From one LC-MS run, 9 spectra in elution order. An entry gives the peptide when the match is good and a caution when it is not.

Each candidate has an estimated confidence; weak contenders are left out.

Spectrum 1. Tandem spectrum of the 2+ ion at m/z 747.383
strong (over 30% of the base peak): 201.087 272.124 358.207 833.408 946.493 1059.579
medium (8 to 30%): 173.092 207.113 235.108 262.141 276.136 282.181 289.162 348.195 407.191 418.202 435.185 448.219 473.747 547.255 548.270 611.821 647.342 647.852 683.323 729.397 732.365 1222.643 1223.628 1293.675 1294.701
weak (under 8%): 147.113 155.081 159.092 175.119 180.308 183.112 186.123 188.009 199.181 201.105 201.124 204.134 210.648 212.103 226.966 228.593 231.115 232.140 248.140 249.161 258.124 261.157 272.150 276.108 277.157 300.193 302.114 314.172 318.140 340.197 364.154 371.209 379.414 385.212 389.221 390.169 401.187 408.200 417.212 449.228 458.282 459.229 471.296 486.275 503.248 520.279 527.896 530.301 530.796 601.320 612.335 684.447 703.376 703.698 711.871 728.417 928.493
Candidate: AEAYILTK(+57.02)EEGGR
Conf.: 75%
Precursor neutral mass: 1492.751 Da
What each peak is: 946.493 is y_8 | 833.408 is y_7 | 272.124 is b_3 | 1059.579 is y_9 | 201.087 is b_2 | 732.365 is y_6 | 407.191 is a_4 | 435.185 is b_4 | 1222.643 is y_10 | 548.270 is b_5 | 418.202 is y_4 | 289.162 is y_3 | 173.092 is a_2 | 1293.675 is y_11 | 647.342 is y_11++ | 473.747 is y_8++ | 611.821 is y_10++ | 235.108 is internal-AY | 207.113 is internal-AY-CO | 520.279 is a_5 | 711.871 is y_12++ | 417.212 is y_7++ | 408.200 is y_7-H2O++ | 928.493 is y_8-H2O | 175.119 is y_1 | 232.140 is y_2

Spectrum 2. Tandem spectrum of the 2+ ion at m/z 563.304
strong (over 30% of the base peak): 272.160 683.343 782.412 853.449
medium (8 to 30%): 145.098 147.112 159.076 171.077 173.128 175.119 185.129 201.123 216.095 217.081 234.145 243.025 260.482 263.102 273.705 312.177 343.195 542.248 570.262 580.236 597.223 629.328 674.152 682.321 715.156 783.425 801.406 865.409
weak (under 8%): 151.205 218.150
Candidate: SAIAVLEEHR picked at isotope +1
Conf.: 90%
Elemental formula: C48H81N15O16 | Calculated monoisotopic mass: 1123.5986 Da | Matched intensity: 52% | From protein: Outer membrane lipoprotein BamD-like domain-containing protein (B9G79_00120, A0A1Z3N3P2) | Protein positions: 225-234 | Precursor neutral mass: 1124.593 Da (M+1 peak)
What each peak is: 853.449 is y_7 | 683.343 is y_5 | 782.412 is y_6 | 272.160 is b_3 | 343.195 is b_4 | 570.262 is y_4 | 312.177 is y_2 | 159.076 is b_2 | 185.129 is internal-AI | 175.119 is y_1

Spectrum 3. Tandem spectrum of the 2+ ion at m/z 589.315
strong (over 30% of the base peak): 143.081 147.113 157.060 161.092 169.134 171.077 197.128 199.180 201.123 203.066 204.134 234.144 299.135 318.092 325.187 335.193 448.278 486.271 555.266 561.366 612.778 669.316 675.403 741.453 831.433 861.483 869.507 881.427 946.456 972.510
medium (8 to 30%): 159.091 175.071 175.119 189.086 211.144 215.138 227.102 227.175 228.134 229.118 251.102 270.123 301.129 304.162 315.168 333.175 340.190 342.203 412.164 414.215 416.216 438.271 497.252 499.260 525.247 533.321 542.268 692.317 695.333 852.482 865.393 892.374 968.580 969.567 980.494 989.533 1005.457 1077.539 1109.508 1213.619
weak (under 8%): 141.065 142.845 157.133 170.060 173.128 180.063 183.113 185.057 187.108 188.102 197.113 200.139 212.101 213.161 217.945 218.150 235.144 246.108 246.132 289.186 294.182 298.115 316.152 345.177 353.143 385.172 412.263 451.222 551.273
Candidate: STQWNLLTSK
Conf.: 99%
Elemental formula: C52H84N14O17 | Calculated monoisotopic mass: 1176.6139 Da | Matched intensity: 31% | From protein: Signale peptide (B9G79_06280, A0A1Z3N714) | Protein positions: 133-142 | Precursor neutral mass: 1176.615 Da
What each peak is: 861.483 is y_7 | 335.193 is y_3 | 675.403 is y_6 | 147.113 is y_1 | 171.077 is b_2-H2O | 234.144 is y_2 | 448.278 is y_4 | 161.092 is a_2 | 561.366 is y_5 | 972.510 is y_8-NH3 | 486.271 is y_8-H2O++ | 299.135 is b_3-H2O | 189.086 is b_2 | 989.533 is y_8 | 159.091 is Imm-W | 414.215 is internal-WNL

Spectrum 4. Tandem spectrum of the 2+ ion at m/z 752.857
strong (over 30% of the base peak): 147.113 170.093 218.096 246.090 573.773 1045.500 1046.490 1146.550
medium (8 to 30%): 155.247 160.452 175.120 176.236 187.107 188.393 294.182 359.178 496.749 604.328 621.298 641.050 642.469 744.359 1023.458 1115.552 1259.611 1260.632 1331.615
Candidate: NMLTGQNLESTFK with a sodium ion in place of a proton (+21.982 Da) (unlocalised)
Conf.: 90%
From protein: Elongation factor P (efp, Q6MKB4) | Protein positions: 43-55 | Precursor neutral mass: 1503.699 Da
What each peak is: 1146.550 is y_10 | 218.096 is a_2 | 246.090 is b_2 | 573.773 is y_10++ | 147.113 is y_1 | 1045.500 is y_9 | 294.182 is y_2 | 1259.611 is y_11 | 1023.458 is b_9 | 359.178 is b_3

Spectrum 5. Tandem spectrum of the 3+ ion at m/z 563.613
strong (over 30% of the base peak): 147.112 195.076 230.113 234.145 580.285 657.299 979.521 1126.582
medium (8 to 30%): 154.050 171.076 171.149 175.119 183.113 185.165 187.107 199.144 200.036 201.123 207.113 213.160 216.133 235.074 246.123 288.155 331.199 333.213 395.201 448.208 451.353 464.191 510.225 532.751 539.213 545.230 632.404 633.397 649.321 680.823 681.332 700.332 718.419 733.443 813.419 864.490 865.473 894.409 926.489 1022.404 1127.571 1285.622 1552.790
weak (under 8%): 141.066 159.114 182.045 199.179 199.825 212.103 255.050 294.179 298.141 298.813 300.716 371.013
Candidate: TQVSM(+15.99)FDMTK(+58.01)LVSK
Conf.: 75%
Precursor neutral mass: 1687.817 Da
What each peak is: 230.113 is b_2 | 1126.582 is y_9 | 234.145 is y_2 | 979.521 is y_8 | 147.112 is y_1 | 733.443 is y_6 | 333.213 is y_3 | 680.823 is y_11++ | 632.404 is y_5 | 864.490 is y_7 | 545.230 is b_5-H2O | 216.133 is y_2-H2O | 212.103 is b_2-H2O

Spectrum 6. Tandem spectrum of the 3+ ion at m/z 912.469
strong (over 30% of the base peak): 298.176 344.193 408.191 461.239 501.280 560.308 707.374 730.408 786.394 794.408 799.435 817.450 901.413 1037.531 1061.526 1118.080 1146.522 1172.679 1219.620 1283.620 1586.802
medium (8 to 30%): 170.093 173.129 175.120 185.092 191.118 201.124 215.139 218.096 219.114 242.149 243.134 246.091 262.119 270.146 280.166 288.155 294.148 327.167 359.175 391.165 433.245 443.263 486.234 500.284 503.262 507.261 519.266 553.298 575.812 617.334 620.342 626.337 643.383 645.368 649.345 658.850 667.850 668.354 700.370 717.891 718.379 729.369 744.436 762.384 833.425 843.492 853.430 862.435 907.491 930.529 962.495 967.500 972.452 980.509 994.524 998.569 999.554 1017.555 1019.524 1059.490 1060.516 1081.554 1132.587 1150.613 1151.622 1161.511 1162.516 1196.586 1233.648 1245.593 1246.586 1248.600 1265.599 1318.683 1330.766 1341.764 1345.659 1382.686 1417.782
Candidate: SPIYVGTVYGITTVSDSSISSLVNM(+15.99)K picked at isotope +1
Conf.: 99%
Elemental formula: C120H196N28O42S | Calculated monoisotopic mass: 2733.3783 Da | Matched intensity: 50% | From protein: Prepilin-type N-terminal cleavage/methylation domain-containing protein (Bd2210, Q6ML13) | Protein positions: 198-223 | Precursor neutral mass: 2734.385 Da (M+1 peak)
What each peak is: 408.191 is y_3 | 794.408 is y_7 | 1037.531 is b_10 | 1283.620 is y_12 | 799.435 is b_8-H2O | 730.408 is y_7-CH4SO | 560.308 is b_5 | 461.239 is b_4 | 1219.620 is y_12-CH4SO | 707.374 is y_6 | 344.193 is y_3-CH4SO | 298.176 is b_3 | 817.450 is b_8 | 507.261 is y_4 | 718.379 is b_7 | 907.491 is y_8 | 1151.622 is b_11 isotope | 185.092 is b_2 | 1150.613 is b_11 | 1196.586 is y_11 | 700.370 is b_7-H2O | 994.524 is y_9 | 1019.524 is b_10-H2O | 1132.587 is y_11-CH4SO | 1081.554 is y_10 | 294.148 is y_2 | 617.334 is b_6 | 443.263 is y_4-CH4SO | 391.165 is y_3-NH3 | 980.509 is b_9 | 433.245 is a_4 | 1382.686 is y_13 | 620.342 is y_5 | 1265.599 is y_12-H2O | 930.529 is y_9-CH4SO | 1318.683 is y_13-CH4SO | 1233.648 is b_12-H2O | 962.495 is b_9-H2O | 1017.555 is y_10-CH4SO | 280.166 is b_3-H2O | 288.155 is internal-TVS | 843.492 is y_8-CH4SO | 270.146 is internal-TVS-H2O

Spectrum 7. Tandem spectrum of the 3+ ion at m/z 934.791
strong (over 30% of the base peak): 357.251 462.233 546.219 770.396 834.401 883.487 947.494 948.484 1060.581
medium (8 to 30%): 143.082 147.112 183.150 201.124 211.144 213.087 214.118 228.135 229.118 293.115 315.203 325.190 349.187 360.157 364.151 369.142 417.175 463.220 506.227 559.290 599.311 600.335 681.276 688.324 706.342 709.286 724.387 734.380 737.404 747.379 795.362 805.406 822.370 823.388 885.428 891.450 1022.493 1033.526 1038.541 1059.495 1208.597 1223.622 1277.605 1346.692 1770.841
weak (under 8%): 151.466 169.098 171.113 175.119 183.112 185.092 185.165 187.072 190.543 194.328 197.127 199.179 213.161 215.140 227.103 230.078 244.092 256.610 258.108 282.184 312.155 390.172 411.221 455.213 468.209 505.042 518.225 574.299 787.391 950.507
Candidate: AAAYESLVEVPDFGEYLISM(+15.99)NEPLK picked at isotope +1
Conf.: 99%
Elemental formula: C127H193N27O42S | Calculated monoisotopic mass: 2800.3517 Da | Matched intensity: 47% | From protein: Cytochrome c biogenesis protein (B9G79_10850, A0A1Z3N979) | Protein positions: 378-402 | Precursor neutral mass: 2801.351 Da (M+1 peak)
What each peak is: 834.401 is y_7 | 357.251 is y_3 | 947.494 is y_8 | 546.219 is internal-PDFGE | 1060.581 is y_9 | 883.487 is y_8-CH4SO | 1033.526 is b_10 | 706.342 is b_7 | 709.286 is internal-PDFGEY | 360.157 is internal-PDF | 805.406 is b_8 | 747.379 is y_6 | 417.175 is internal-PDFG | 1223.622 is y_10 | 364.151 is internal-AYE | 600.335 is y_5 | 506.227 is b_5 | 143.082 is b_2 | 688.324 is b_7-H2O | 463.220 is internal-GEYL | 214.118 is b_3 | 147.112 is y_1 | 787.391 is b_8-H2O | 312.155 is internal-VPD

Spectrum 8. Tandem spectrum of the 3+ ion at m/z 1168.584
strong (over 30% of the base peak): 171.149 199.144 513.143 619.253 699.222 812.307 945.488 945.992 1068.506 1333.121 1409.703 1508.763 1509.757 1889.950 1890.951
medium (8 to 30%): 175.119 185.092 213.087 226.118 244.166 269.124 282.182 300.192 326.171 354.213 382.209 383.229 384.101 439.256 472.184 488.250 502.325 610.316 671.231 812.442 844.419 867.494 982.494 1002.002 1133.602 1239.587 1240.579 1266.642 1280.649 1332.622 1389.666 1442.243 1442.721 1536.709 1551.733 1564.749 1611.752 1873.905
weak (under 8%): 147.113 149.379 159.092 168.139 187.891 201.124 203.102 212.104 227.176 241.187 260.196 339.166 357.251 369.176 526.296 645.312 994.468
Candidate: FPQMDPYSLSAGGFIPGNIVELVSHNEISPER picked at isotope +3
Conf.: 85%
Elemental formula: C157H238N40O49S | Calculated monoisotopic mass: 3499.7082 Da | Matched intensity: 38% | From protein: PLD phosphodiesterase domain-containing protein (Bd3603, Q6MHE6) | Protein positions: 163-194 | Precursor neutral mass: 3502.730 Da (M+3 peak)
What each peak is: 1890.951 is y_17 isotope | 945.992 is y_17++ isotope | 619.253 is b_5 | 1889.950 is y_17 | 1068.506 is y_9 | 945.488 is y_17++ | 1509.757 is y_13 isotope | 1409.703 is y_12 | 1508.763 is y_13 | 1564.749 is y_29++ | 1611.752 is b_15 | 472.184 is internal-PQMD | 1280.649 is y_11 | 282.182 is internal-LVS-H2O | 488.250 is y_4 | 300.192 is internal-LVS | 382.209 is internal-IPGN | 269.124 is internal-PGN | 610.316 is internal-PGNIVE | 844.419 is y_7 | 175.119 is y_1

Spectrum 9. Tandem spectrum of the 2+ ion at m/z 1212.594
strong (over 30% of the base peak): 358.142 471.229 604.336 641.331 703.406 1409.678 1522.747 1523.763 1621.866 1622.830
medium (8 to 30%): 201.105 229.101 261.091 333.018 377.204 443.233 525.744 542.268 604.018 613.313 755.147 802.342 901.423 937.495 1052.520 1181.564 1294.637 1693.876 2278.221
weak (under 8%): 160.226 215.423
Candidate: MEPMEIAVIDIEDAYVGAVTEK picked at isotope +1
Conf.: 70%
Not ruled out: MEPMEIAVIDIEDSFVGAVTEK picked at isotope +1 [25%]
More than one sequence is compatible with the scan.
Precursor neutral mass: 2423.173 Da (M+1 peak)
What each peak is for the first candidate: 358.142 is b_3 | 1409.678 is y_13 | 471.229 is internal-PMEI | 604.336 is y_6 | 1523.763 is y_14 isotope | 1522.747 is y_14 | 703.406 is y_7 | 641.331 is internal-PMEIAV | 937.495 is y_9 | 261.091 is b_2 | 1294.637 is y_12 | 377.204 is y_3 | 802.342 is b_7 | 201.105 is internal-PM-CO | 901.423 is b_8 | 229.101 is internal-PM | 1181.564 is y_11 | 1052.520 is y_10

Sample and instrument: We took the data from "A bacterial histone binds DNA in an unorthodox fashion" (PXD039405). Conditions of this sample: organism: Bdellovibrio bacteriovorus; material: cells; extract: whole cell extract; method: Q Exactive, HCD, 120 min gradient. Proteins were cut into peptides with trypsin. MS2 fragmentation method: HCD.